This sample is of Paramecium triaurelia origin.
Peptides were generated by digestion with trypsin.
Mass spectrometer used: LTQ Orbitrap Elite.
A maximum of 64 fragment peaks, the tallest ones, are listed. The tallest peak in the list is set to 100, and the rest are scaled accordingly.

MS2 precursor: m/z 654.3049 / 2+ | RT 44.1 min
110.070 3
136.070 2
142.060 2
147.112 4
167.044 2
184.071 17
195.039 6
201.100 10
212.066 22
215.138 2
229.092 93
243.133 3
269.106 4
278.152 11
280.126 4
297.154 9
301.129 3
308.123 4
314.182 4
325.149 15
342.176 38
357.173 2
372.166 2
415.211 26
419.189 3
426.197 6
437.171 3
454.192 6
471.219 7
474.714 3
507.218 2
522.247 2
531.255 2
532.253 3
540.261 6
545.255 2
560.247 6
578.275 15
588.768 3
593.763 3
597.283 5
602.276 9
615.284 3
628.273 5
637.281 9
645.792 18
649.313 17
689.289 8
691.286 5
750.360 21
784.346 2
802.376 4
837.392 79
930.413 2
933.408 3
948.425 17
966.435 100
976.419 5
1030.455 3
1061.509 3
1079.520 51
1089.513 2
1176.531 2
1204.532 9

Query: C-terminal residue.
Residue: lysine (K).

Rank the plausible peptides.
NNLESTAYHMK
Est. probability: 99%
Lower-ranked matches: n/a

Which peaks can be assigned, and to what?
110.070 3 imm(H)
136.070 2 unknown
142.060 2 unknown
147.112 4 y1
167.044 2 unknown
184.071 17 unknown
195.039 6 unknown
201.100 10 a2
212.066 22 b2-17
215.138 2 int LE-28
229.092 93 b2
243.133 3 int LE
269.106 4 int HM
278.152 11 y2
280.126 4 unknown
297.154 9 unknown
301.129 3 int YH
308.123 4 unknown
314.182 4 a3
325.149 15 b3-17
342.176 38 b3
357.173 2 int NLE
372.166 2 int AYH
415.211 26 y3
419.189 3 unknown
426.197 6 unknown
437.171 3 unknown
454.192 6 b4-17
471.219 7 b4
474.714 3 y8-18(2+)
507.218 2 b9-17(2+)
522.247 2 unknown
531.255 2 y9-18(2+)
532.253 3 unknown
540.261 6 y9(2+)
545.255 2 unknown
560.247 6 unknown
578.275 15 y4
588.768 3 y10-17(2+)
593.763 3 unknown
597.283 5 y10(2+)
602.276 9 unknown
615.284 3 unknown
628.273 5 unknown
637.281 9 unknown
645.792 18 precursor-17(2+)
649.313 17 y5
689.289 8 unknown
691.286 5 unknown
750.360 21 y6
784.346 2 unknown
802.376 4 unknown
837.392 79 y7
930.413 2 unknown
933.408 3 unknown
948.425 17 y8-18
966.435 100 y8
976.419 5 unknown
1030.455 3 b9
1061.509 3 y9-18
1079.520 51 y9
1089.513 2 unknown
1176.531 2 y10-17
1204.532 9 unknown